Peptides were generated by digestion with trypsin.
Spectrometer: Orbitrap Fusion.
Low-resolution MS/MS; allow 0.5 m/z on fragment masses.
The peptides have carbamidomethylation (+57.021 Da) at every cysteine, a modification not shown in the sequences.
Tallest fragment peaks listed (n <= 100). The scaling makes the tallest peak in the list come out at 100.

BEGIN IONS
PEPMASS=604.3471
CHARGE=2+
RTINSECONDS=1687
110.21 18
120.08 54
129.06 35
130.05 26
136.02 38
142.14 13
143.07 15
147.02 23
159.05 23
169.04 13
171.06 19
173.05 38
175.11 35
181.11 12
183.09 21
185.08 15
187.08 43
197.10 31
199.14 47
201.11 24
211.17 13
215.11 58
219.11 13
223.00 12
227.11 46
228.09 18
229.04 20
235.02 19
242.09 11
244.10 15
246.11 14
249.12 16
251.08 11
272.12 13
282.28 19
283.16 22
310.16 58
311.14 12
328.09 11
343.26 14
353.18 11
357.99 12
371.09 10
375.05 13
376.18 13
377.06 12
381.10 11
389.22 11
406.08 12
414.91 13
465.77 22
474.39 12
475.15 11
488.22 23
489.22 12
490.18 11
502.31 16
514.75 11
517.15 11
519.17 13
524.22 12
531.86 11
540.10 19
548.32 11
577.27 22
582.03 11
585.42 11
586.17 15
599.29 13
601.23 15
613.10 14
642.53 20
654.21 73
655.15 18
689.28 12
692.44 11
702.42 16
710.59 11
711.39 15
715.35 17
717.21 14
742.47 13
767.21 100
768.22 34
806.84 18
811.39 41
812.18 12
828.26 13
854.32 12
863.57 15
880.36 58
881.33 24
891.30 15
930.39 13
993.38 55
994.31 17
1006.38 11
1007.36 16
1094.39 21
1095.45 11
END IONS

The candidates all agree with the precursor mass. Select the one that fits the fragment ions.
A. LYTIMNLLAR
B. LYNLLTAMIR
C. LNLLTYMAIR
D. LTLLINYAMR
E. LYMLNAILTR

The answer is D.

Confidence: 0.98
Assigned peaks: 136.02 -> Imm-Y, 175.11 -> y1, 187.08 -> a2, 197.10 -> b2-H2O, 215.11 -> b2, 310.16 -> b3-H2O, 328.09 -> b3, 540.10 -> y4, 654.21 -> y5, 655.15 -> y5 13C, 767.21 -> y6, 768.22 -> y6 13C, 880.36 -> y7, 881.33 -> y7 13C, 993.38 -> y8, 994.31 -> y8 13C, 1094.39 -> y9, 1095.45 -> y9 13C